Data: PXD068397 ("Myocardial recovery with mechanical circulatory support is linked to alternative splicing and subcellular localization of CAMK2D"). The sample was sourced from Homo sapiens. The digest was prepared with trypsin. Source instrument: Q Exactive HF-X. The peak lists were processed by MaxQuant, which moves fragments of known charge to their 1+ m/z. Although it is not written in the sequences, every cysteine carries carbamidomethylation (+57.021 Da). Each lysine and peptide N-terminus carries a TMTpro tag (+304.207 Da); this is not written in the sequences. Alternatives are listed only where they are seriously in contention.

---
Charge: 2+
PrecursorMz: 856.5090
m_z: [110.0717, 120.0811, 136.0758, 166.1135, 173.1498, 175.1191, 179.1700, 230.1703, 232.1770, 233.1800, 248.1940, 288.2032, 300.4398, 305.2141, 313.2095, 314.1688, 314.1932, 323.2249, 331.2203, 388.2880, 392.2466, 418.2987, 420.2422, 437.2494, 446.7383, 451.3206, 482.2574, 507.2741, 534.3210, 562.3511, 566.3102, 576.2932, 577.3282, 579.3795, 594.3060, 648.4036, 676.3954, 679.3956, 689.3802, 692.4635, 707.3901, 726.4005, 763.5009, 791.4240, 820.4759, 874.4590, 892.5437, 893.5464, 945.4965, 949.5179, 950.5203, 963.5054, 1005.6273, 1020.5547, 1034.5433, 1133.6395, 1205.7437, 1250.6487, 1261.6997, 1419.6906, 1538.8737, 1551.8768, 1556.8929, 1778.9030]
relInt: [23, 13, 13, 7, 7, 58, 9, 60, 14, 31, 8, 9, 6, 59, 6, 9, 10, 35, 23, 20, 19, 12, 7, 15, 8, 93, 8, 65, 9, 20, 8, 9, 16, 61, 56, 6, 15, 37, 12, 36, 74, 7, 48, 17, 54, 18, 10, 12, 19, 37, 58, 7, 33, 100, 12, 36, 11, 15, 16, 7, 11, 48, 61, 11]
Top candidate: SDSILEAIQK
Match confidence: 99%
Theoretical neutral mass: 1711.0013 Da; Mass error: +1.3 ppm; Share of listed intensity explained: 55%; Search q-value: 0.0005; Protein match: NADH dehydrogenase [ubiquinone] flavoprotein 2, mitochondrial (NDUFV2, P19404); Species: Homo sapiens; Precursor neutral mass: 1711.003 Da; Peptide ends: one end was not made by the enzyme
Peak assignments:
  305.2141 whole tag
  314.1688 internal LEA
  392.2466 b1
  451.3206 y1
  507.2741 b2
  562.3511 y2-17
  566.3102 a3
  576.2932 b3-18
  579.3795 y2
  594.3060 b3
  679.3956 a4
  689.3802 b4-18
  692.4635 y3
  707.3901 b4
  763.5009 y4
  820.4759 b5
  892.5437 y5
  893.5464 y5+i
  949.5179 b6
  1005.6273 y6
  1020.5547 b7
  1133.6395 b8
  1205.7437 y8
  1261.6997 b9